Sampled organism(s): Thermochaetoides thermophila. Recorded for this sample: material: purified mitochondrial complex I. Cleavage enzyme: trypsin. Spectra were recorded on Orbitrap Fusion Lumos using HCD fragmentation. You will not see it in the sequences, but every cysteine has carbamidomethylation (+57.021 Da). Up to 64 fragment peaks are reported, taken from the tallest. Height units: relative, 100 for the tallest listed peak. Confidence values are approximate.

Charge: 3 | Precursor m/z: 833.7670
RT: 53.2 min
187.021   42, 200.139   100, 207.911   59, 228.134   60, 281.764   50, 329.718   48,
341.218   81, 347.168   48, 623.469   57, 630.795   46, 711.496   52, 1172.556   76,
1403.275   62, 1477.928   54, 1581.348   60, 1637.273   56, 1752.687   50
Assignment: NLLVSAALGAAGAFAGYQGTELYNK (prob. 0.60); else another sequence or form (prob. 0.40)
Neutral mass: 2498.279 Da
Fragment ions:
- a2, 200.139
- b2, 228.134
- b3, 341.218
- y10, 1172.556